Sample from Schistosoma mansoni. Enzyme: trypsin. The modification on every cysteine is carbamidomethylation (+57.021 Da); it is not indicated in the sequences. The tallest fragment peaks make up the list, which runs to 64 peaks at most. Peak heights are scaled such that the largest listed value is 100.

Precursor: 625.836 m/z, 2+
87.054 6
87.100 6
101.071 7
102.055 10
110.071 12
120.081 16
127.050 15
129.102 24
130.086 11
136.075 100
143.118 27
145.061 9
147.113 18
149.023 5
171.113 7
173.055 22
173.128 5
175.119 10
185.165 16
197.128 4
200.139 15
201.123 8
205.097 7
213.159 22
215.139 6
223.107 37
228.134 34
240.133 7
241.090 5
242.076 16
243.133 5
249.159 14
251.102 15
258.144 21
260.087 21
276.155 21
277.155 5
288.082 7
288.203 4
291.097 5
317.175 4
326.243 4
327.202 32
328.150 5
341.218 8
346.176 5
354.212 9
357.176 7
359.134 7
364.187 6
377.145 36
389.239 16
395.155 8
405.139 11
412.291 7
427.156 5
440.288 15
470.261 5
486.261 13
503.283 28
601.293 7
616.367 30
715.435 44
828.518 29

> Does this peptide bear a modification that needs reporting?
No, there is none to report.

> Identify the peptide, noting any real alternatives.
GDSYIVLNIEK 0.99

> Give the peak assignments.
136.075 = Imm-Y, 715.435 = y6, 223.107 = int. SY-CO, 228.134 = int. LN, 327.202 = int. VLN, 616.367 = y5, 828.518 = y7, 503.283 = y4, 129.102 = y1-H2O, 173.055 = b2, 213.159 = int. IV, 260.087 = b3, 258.144 = y2-H2O, 276.155 = y2, 147.113 = y1, 185.165 = int. IV-CO, 242.076 = b3-H2O, 389.239 = y3, 200.139 = int. LN-CO, 440.288 = int. IVLN, 251.102 = int. SY, 249.159 = int. YI-CO, 130.086 = y1-NH3, 405.139 = b4-H2O, 102.055 = Imm-E, 145.061 = a2, 341.218 = int. LNI, 357.176 = int. NIE, 87.054 = Imm-N, 364.187 = int. SYI, 215.139 = int. IE-CO, 470.261 = int. LNIE, 277.155 = int. YI, 243.133 = int. IE, 346.176 = int. SYI-H2O, 326.243 = int. IVL

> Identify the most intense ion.
m/z 136.075 is due to Imm-Y, that is, the immonium ion of tyrosine.

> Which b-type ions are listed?
b2 and b3.

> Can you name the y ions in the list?
y1, y2, y3, y4, y5, y6 and y7.